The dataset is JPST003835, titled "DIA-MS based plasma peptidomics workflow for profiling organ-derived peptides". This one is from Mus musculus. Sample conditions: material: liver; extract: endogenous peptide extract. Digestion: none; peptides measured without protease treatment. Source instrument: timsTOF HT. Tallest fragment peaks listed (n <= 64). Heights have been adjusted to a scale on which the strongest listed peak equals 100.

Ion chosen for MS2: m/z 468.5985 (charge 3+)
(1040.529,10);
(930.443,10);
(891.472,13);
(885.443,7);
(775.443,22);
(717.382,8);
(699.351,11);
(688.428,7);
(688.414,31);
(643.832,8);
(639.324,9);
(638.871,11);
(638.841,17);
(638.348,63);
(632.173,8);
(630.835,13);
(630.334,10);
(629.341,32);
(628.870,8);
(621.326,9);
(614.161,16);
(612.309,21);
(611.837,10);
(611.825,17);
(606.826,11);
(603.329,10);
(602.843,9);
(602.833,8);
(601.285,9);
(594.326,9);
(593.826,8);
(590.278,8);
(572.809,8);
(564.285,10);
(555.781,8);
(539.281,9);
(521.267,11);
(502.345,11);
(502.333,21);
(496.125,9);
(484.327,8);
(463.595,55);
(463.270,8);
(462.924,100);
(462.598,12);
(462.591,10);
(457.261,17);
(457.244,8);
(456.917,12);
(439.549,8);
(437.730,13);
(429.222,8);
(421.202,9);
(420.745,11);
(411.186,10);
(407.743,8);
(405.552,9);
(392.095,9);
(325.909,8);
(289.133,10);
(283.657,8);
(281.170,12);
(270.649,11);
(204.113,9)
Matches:
* KAKWDSWNKLK: 0.99
PTMs: none | Theoretical neutral mass: 1402.7721 Da | Share of listed intensity explained: 42% | Protein's organism: Mus musculus | Observed mass: 1402.774 Da | Stretches of unproven order: K3-D5, N8-K9, L10-K11
What each peak is:
429.222  int(WNK)
462.591  precursor-H2O^3+
462.924  precursor-NH3^3+
484.327  y4-H2O
502.333  y4
564.285  b9-NH3^2+
572.809  b9^2+
593.826  y9-H2O^2+
594.326  y9-NH3^2+
602.833  y9^2+
603.329  y9^2+ iso1
612.309  b5-NH3
629.341  b5
638.348  y10^2+
688.414  y5
699.351  b6-NH3
775.443  y6